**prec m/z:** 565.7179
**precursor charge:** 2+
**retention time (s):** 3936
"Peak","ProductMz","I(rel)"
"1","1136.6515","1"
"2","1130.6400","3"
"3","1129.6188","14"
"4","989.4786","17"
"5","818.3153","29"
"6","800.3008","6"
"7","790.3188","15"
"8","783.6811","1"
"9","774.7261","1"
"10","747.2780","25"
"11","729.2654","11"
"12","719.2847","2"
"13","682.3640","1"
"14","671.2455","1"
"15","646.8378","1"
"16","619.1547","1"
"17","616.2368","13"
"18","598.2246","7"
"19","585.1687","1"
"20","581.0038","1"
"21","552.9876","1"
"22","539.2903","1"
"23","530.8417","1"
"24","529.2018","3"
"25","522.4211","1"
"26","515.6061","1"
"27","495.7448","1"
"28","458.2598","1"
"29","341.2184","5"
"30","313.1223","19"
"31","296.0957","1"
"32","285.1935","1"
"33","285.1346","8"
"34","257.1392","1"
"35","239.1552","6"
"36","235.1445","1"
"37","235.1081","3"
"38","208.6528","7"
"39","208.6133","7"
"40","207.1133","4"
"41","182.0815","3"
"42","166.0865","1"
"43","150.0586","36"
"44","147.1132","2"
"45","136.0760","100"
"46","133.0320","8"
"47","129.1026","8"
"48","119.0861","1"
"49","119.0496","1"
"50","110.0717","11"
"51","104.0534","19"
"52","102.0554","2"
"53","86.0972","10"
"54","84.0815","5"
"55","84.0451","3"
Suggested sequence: HFDESMAYM
Reliability: confident
Modifications: none; Formula: C49H67N11O16S2; Calculated monoisotopic mass: 1129.4209 Da; Error: +0.3 ppm; Protein: ETS translocation variant 1 (ETV1, P50549); Species: Homo sapiens; Measured neutral mass: 1129.421 Da; Order not shown by the fragments: H1-F2, D3-E4
Fragment assignments: imm. E-H2O 84.0451, imm. E 102.0554, imm. M 104.0534, imm. H 110.0717, imm. Y 136.0760, y1 150.0586, internal AY-CO 207.1133, internal AY 235.1081, a2 257.1392, b2 285.1346, y2 313.1223, b4 529.2018, b5-H2O 598.2246, b5 616.2368, a6 719.2847, b6-H2O 729.2654, b6 747.2780, a7 790.3188, b7-H2O 800.3008, b7 818.3153

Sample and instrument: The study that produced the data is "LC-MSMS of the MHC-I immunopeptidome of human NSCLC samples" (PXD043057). Organism: Homo sapiens. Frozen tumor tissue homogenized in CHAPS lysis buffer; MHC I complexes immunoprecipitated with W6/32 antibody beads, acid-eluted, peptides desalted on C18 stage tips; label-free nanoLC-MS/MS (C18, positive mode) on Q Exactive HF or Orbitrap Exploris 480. Sample details: material: lung tumor tissue; clinical group: non-small cell lung carcinoma; extract: MHC class I immunoprecipitation (W6/32), eluted peptides. Protease digestion: not performed.